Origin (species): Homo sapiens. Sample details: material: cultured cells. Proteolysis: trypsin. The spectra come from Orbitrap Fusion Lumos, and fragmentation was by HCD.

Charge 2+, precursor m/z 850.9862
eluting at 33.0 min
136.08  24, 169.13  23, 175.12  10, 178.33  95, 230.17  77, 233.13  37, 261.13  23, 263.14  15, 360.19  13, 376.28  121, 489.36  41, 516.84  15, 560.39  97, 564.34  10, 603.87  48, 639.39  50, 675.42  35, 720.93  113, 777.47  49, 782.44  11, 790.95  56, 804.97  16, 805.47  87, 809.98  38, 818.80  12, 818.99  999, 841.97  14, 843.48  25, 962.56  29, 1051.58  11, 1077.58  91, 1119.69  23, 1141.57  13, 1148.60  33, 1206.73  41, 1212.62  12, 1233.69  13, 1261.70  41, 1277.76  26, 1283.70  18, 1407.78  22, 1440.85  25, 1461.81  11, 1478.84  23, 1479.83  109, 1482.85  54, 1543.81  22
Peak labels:
y1 +K[+229.1629]: 376.28
y2 +I: 489.36
y3 +A: 560.39
y4 +D: 675.42
y5++ +K[+229.1629]: 516.84
y6 +S: 1119.69
y7 +S: 1206.73
y7++: 603.87
y8 +A: 1277.76
y8++: 639.39
y9 +Y: 1440.85
y9++: 720.93
y10++ +I: 777.47
b2 +M[+15.9949]I: 261.13
b8: 1141.57
b9 +A: 1212.62
b3-CH4SO: 360.19
b8-CH4SO: 1077.58
b10-CH4SO: 1261.70
a2: 233.13
precursor-CH4SO++: 818.99
precursor-H2O++: 841.97
immonium Y: 136.08
cleaved tag: 230.17
Best hit: M[+15.9949]IYASSK[+229.1629]DAIK[+229.1629]
Probability correct: 99%
Runners-up: n/a
Theoretical neutral mass: 1699.9584 Da
Backbone bonds with an ion: 10 of 10
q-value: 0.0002
Residues the ladder does not order: none